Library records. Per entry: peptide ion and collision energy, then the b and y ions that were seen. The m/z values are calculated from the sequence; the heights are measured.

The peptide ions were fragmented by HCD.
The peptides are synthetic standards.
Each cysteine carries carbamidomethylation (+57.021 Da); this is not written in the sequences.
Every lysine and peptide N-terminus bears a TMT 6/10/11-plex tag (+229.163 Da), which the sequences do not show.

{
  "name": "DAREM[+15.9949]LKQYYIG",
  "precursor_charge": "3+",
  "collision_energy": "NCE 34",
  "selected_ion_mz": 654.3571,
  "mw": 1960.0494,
  "mz": [189.123,286.671,345.197,351.193,808.937],
  "height": [29,29,100,14,14],
  "annotation": ["y2","b3^2","b1","b4^2","y11^2"]
}

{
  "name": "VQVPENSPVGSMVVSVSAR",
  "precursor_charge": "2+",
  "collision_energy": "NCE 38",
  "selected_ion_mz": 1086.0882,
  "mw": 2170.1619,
  "mz": [175.119,246.156,329.239,333.188,432.257,457.297,519.289,556.366,618.357,717.425,782.461,808.409,848.466,896.504,935.498,983.536,992.519,1091.588,1179.657,1188.641,1275.673,1389.715,1615.811,1714.879,1842.938],
  "height": [9,1,38,3,2,100,5,38,4,3,6,1,2,4,2,5,6,2,1,10,5,5,22,2,2],
  "annotation": ["y1","y2","b1","y3","y4","b2","y5","b3","y6","y7","b5","y16^2","y8","b6","y9","b7","y10","y11","b9","y12","y13","y14","y16","y17","y18"]
}

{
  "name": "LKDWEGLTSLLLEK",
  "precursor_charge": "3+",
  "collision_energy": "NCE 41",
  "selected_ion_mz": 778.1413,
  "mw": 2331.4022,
  "mz": [343.254,350.760,376.276,408.273,501.313,505.318,565.834,594.345,618.402,650.887,700.512,701.411,731.486,744.927,801.469,815.539,844.570,858.011,931.603,995.585,1001.618,1032.650,1130.661,1187.682,1202.756,1300.767,1401.814,1488.846,1517.878],
  "height": [9,5,46,100,11,48,35,62,55,38,4,28,35,30,7,16,9,3,12,1,3,10,6,7,5,4,2,2,2],
  "annotation": ["b1","b2^2","y1","b3^2","b4^2","y2","b5^2","b6^2","y3","b7^2","b2","b8^2","y4","b9^2","b10^2","b3","y5","b11^2","y6","y13^2","b4","y7","b5","b6","y9","b7","b8","b9","y11"]
}

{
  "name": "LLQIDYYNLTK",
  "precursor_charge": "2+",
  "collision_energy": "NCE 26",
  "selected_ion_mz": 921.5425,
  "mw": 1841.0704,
  "mz": [343.254,376.276,456.338,477.323,584.397,590.407,697.481,704.450,750.419,812.508,867.514,975.571,1030.577,1138.635,1145.604,1252.677,1258.688,1365.762,1386.747,1466.809,1499.831],
  "height": [62,40,55,35,57,15,46,29,4,100,30,26,88,19,58,17,36,18,36,18,42],
  "annotation": ["b1","y1","b2","y2","b3","y3","b4","y4","y10^2","b5","y5","b6","y6","b7","y7","b8","y8","b9","y9","b10","y10"]
}

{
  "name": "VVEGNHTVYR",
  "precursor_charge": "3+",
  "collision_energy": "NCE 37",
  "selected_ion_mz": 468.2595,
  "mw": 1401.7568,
  "mz": [175.119,329.239,338.182,423.714,428.307,433.240,437.251,483.764,537.770,538.298,557.350,614.371,675.357,728.414,846.422,975.464,1074.533],
  "height": [68,51,44,3,37,8,50,5,3,100,38,39,14,66,8,6,5],
  "annotation": ["y1","b1","y2","y7^2","b2","b6^2","y3","b7^2","y9^2","y4","b3","b4","y5","b5","y7","y8","y9"]
}

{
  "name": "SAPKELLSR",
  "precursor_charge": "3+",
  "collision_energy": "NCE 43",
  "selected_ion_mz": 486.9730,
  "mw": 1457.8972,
  "mz": [175.119,262.151,317.202,375.235,388.239,421.779,486.300,487.813,488.319,536.340,542.842,571.858,599.384,617.362,642.900,1071.672],
  "height": [66,10,28,7,35,35,100,2,22,22,37,11,12,5,14,4],
  "annotation": ["y1","y2","b1","y3","b2","b4^2","b5^2","y6^2","y4","y7^2","b6^2","y8^2","b7^2","y5","b8^2","y7"]
}

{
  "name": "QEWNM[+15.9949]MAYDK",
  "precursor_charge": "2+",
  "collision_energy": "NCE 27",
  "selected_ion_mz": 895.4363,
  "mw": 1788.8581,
  "mz": [358.229,376.276,487.271,491.303,654.366,673.351,725.403,787.394,856.444,1065.469,1117.522,1136.507,1299.570,1303.601,1414.597,1432.644],
  "height": [21,100,36,11,16,11,13,11,16,7,6,5,5,7,17,10],
  "annotation": ["b1","y1","b2","y2","y3","b3","y4","b4","y5","b6","y7","b7","b8","y8","b9","y9"]
}

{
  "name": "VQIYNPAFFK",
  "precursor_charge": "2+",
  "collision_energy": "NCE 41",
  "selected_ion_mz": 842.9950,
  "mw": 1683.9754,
  "mz": [329.239,376.276,457.297,523.344,570.381,670.413,733.445,741.450,838.502,847.488,944.540,952.545,1015.577,1115.609,1162.646,1228.693,1356.751],
  "height": [54,31,100,29,39,21,23,6,40,33,3,7,4,4,2,1,1],
  "annotation": ["b1","y1","b2","y2","b3","y3","b4","y4","y5","b5","b6","y6","b7","y7","b8","y8","y9"]
}